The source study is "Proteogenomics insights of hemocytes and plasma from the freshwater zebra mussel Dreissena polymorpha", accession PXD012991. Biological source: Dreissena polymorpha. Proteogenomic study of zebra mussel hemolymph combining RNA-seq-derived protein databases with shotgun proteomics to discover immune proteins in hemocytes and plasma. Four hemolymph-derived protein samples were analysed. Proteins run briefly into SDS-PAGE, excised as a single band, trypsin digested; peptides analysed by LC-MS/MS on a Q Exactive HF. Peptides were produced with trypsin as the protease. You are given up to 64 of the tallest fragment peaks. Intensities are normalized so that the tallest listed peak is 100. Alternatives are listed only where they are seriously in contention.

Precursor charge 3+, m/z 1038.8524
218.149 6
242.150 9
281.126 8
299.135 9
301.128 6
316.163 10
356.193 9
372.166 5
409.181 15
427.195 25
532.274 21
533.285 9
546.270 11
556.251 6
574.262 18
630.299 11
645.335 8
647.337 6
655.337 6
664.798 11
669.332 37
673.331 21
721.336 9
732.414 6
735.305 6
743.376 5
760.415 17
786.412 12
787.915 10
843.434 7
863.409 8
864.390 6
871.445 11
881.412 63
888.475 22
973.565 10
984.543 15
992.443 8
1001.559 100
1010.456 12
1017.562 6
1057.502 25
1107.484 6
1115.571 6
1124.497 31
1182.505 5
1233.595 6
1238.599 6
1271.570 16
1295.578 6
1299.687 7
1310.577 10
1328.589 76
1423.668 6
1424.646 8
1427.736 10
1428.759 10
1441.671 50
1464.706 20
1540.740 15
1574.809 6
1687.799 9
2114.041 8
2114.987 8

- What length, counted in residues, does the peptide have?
  The peptide has 28 residues.

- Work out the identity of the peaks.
  y(2) +AK (218.149), y(5) +GEQ (532.274), y(6) +H (669.332), y(8) +PD (881.412), y(9) +E (1010.456), y(10) +N (1124.497), y(11) +F (1271.570), y(12) +G (1328.589), y(12)(2+) (664.798), y(13) +L (1441.671), y(13)(2+) (721.336), y(14) +V (1540.740), y(15) +F (1687.799), y(20)(2+) (1057.502), b(4) (533.285), b(5) +N (647.337), b(6) +I (760.415), b(7) +Q (888.475), b(8) +I (1001.559), b(12) (1299.687), b(13) +Q (1427.736), b(14) +F (1574.809), b(14)(2+) (787.915), y(8)-H2O (863.409), y(8)-NH3 (864.390), y(9)-H2O (992.443), y(12)-H2O (1310.577), y(13)-H2O (1423.668), y(13)-NH3 (1424.646), b(5)-NH3 (630.299), b(7)-NH3 (871.445), a(8) (973.565), IQ internal (242.150), PGGS internal (299.135), WN internal (301.128), NIQ internal (356.193), AWN internal (372.166), PGGSQ internal (427.195), PGGSQF internal (574.262)

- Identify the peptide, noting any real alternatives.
  KFAWNIQIPGGSQFVLGFNEPDHGEQAK (99%)

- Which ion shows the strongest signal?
  Peak m/z 1001.559 -> b(8): the first 8 residues (KFAWNIQI), charge 1+.